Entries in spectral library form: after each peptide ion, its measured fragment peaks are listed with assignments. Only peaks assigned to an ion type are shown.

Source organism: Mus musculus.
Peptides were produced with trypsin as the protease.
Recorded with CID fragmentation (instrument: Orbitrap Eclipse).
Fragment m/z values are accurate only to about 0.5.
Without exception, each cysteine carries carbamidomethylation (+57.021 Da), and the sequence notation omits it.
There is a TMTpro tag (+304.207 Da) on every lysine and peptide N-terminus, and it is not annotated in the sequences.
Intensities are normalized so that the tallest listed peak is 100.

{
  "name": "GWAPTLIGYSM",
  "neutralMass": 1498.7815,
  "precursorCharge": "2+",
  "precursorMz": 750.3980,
  "mz": [1043.72,619.46,930.69,457.18,1100.74,881.56,741.46,952.67,439.32,570.37,548.52,1263.71,789.56,817.54,237.14,1044.67,683.34,400.17],
  "y": [100,42,35,34,29,27,23,21,17,17,17,15,13,10,7,7,6,5],
  "ann": ["b7","b3","b6","y4","b8","y8","parent-H2O(2+)","y9","y4-H2O","y5","b2","b9","a5","b5","y2","b7 M+1","y6","y3"]
}
Est. probability: 99%

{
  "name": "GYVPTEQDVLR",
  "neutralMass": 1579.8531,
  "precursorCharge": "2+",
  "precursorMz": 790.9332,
  "mz": [957.59,624.60,1194.73,525.54,951.73,387.39,1056.63,630.63,1219.82,782.07,1293.86,596.51,1406.84,362.33,958.74,822.65,759.43,388.25],
  "y": [100,76,39,30,25,20,20,19,15,12,9,9,8,8,7,7,5,4],
  "ann": ["y8","b3","b8","b2","b6","y3","y9","y5","y10","parent-H2O(2+)","b9","a3","b10","b1","y8 M+1","b5","y6","y3 M+1"]
}
Est. probability: 99%

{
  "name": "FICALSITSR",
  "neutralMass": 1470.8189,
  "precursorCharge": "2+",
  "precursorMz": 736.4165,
  "mz": [1020.70,727.60,907.56,452.41,909.65,1091.79,565.46,796.53,996.72,978.68,424.44,563.57,1210.82,725.54,747.60,1109.77,1021.63,908.52,476.40],
  "y": [100,73,70,63,46,39,33,30,26,23,19,18,15,15,13,9,7,6,5],
  "ann": ["y9","parent-H2O(2+)","y8","b1","b5","b7-H2O","b2","b4","b6","b6-H2O","a1","y5","b8","b3","y7","b7","y9 M+1","y8 M+1","y4"]
}
Est. probability: 99%